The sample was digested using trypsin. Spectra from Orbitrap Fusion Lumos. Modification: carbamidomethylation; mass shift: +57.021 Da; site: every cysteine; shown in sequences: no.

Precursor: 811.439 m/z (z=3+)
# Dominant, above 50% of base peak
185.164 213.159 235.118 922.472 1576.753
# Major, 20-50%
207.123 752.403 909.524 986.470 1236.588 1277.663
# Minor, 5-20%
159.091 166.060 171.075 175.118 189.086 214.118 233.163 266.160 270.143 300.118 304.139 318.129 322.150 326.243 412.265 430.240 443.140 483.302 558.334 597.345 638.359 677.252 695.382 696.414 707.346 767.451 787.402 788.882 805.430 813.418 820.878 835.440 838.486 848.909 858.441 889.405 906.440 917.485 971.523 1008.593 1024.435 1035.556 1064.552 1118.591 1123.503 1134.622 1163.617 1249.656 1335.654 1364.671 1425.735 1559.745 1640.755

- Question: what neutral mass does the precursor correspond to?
  The expression (m/z − 1.00728) × 3 evaluates to 2431.295 Da.

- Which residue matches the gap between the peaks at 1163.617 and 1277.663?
  With a residue mass of 114.043, asparagine (N) matches the gap of 114.046.

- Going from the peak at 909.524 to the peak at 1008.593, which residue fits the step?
  The residue matching the gap of 99.069 is valine (V), residue mass 99.068.

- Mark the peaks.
  412.265 y3 +HKK | 483.302 y4 +A | 597.345 y5 +N | 696.414 y6 +V | 767.451 y7 +A | 838.486 y8 +A | 909.524 y9 +A | 1008.593 y10 +V | 189.086 b2 +ST | 707.346 b7 | 917.485 b9 +PI | 1064.552 b10 +F | 1163.617 b11 +V | 1277.663 b12 +N | 171.075 b2-H2O | 270.143 b3-H2O | 214.118 internal-AAA

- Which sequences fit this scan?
  STVANPHPIFVNFVAAAVNAHKK
P(correct): 0.99

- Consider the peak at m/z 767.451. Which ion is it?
  The ion y7 gives the peak at m/z 767.451; it corresponds to the last 7 residues (AVNAHKK), charge 1+.

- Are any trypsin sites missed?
  1: after K22.

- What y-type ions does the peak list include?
  y3, y4, y5, y6, y7, y8, y9 and y10.